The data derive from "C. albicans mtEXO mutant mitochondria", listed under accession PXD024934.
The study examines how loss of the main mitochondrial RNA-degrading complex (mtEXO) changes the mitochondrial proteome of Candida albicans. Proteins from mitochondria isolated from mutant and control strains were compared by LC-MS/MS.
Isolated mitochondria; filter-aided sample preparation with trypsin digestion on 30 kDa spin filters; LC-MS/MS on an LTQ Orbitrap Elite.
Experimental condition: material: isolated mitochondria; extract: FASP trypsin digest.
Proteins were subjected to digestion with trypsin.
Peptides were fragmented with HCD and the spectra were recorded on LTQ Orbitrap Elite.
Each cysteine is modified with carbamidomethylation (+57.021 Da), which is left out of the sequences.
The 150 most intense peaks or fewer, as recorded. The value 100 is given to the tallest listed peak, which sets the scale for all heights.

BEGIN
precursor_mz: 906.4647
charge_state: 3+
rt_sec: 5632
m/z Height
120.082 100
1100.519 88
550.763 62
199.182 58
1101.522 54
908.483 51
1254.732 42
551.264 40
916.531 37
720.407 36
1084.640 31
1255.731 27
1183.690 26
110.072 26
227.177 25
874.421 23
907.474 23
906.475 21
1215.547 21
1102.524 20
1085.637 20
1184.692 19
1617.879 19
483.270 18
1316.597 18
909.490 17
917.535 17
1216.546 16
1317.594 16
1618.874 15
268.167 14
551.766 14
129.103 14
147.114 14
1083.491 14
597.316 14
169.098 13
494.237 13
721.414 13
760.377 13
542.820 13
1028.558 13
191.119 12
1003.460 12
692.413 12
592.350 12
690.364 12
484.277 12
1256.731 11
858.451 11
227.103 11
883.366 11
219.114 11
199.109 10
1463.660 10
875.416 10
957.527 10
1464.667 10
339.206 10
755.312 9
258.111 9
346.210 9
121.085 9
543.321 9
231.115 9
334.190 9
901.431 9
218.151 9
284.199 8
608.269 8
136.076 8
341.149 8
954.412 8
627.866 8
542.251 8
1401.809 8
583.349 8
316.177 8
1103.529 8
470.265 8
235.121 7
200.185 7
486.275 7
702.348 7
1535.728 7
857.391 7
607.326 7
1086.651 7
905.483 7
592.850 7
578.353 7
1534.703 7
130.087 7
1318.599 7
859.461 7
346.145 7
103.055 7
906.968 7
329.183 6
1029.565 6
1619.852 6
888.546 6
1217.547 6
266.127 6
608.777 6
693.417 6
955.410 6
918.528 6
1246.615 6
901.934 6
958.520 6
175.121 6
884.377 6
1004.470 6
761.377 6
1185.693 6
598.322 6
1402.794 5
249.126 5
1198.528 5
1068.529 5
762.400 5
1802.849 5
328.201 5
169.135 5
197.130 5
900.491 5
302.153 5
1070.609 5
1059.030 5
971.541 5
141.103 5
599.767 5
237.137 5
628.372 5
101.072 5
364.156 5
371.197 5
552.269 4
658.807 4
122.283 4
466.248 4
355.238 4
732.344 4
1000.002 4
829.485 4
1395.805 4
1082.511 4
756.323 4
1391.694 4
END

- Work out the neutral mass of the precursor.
  First m/z − 1.00728, then × 3: 2716.372 Da.

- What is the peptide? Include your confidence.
  LLGAEVHPVPAVAFTDPENYNHQAK
Confidence: 0.99

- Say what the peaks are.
  Imm-Q at 101.072; Imm-H at 110.072; Imm-F at 120.082; Imm-F 13C at 121.085; y1-H2O at 129.103; y1-NH3 at 130.087; Imm-Y at 136.076; PA-CO internal at 141.103; y1 at 147.114; PA internal at 169.098; PV-CO internal at 169.135; AF-CO internal at 191.119; PV internal at 197.130; PE-CO internal at 199.109; a2 at 199.182; a2 13C at 200.185; y2 at 218.151; AF internal at 219.114; PE internal at 227.103; b2 at 227.177; FT-H2O internal at 231.115; HP internal at 235.121; VH internal at 237.137; FT internal at 249.126; GAE internal at 258.111; HQ internal at 266.127; VPA internal at 268.167; b3 at 284.199; y3-H2O at 328.201; y3-NH3 at 329.183; VHP internal at 334.190; PAVA internal at 339.206; PEN internal at 341.149; FTD-H2O internal at 346.145; y3 at 346.210; b4 at 355.238; FTD internal at 364.156; LGAE internal at 371.197; y4-NH3 at 466.248; y4 at 483.270; y4 13C at 484.277; PAVAF internal at 486.275; y9-NH3²⁺ at 542.251; b11²⁺ at 542.820; b11²⁺ 13C at 543.321; y9²⁺ at 550.763; y9²⁺ 13C at 551.264; y9²⁺ 13C2 at 551.766; y9²⁺ 13C3 at 552.269; b6 at 583.349; b12²⁺ at 592.350; b12²⁺ 13C at 592.850; y5 at 597.316; y5 13C at 598.322; y10-NH3²⁺ at 599.767; y10²⁺ at 608.269; b13²⁺ at 627.866; b13²⁺ 13C at 628.372; y11²⁺ at 658.807; a7 at 692.413; a7 13C at 693.417; b7 at 720.407; b7 13C at 721.414; y12²⁺ at 732.344; PENYNH internal at 755.312; y6 at 760.377; y6 13C at 761.377; y7-NH3 at 857.391; y7 at 874.421; y16²⁺ at 901.431; y16²⁺ 13C at 901.934; b9 at 916.531; b9 13C at 917.535; y8 at 1003.460; y8 13C at 1004.470; y19-H2O²⁺ at 1059.030; y9-H2O at 1082.511; y9-NH3 at 1083.491; y9 at 1100.519; y9 13C at 1101.522; y9 13C2 at 1102.524; y9 13C3 at 1103.529; b12 at 1183.690; b12 13C at 1184.692; b12 13C2 at 1185.693; y10-NH3 at 1198.528; y10 at 1215.547; y10 13C at 1216.546; y10 13C2 at 1217.547; b13 at 1254.732; b13 13C at 1255.731; b13 13C2 at 1256.731; y11 at 1316.597; y11 13C at 1317.594; y11 13C2 at 1318.599; b14 at 1401.809; y12 at 1463.660; y12 13C at 1464.667; y13 at 1534.703; b16 at 1617.879; b16 13C at 1618.874